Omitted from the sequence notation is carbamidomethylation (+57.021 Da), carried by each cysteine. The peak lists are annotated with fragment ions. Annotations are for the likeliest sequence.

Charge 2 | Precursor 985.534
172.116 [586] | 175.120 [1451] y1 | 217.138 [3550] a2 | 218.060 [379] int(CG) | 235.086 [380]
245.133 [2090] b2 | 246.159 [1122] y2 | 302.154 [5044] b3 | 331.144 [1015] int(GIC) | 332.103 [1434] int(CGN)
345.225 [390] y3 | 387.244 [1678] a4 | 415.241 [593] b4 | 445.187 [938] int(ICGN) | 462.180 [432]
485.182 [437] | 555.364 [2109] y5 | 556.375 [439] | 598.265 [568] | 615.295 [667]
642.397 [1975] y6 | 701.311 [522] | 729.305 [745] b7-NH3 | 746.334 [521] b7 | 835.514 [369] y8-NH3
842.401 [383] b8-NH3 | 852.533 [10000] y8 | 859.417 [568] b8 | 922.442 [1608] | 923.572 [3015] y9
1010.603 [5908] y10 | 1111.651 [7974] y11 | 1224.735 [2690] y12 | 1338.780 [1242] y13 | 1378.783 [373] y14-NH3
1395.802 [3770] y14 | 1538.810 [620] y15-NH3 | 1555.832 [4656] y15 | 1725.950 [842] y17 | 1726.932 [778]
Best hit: MIGICGNLTSAPISPLVAR (confident)
Formula: C85H148N24O25S2
Theoretical neutral mass: 1969.0489 Da
Share of listed intensity explained: 91%
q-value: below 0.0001
Residues the ladder does not order: M1-I2, P12-I13, P15-L16

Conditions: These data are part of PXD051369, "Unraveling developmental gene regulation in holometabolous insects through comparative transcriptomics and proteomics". The sample originates from Bombyx mori. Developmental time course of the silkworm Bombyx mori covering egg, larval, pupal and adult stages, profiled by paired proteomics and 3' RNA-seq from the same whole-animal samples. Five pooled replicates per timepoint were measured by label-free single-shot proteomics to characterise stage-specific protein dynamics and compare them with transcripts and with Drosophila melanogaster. Enzymatic digestion was performed using trypsin. Fragmentation by HCD; spectra measured on Orbitrap Exploris 480.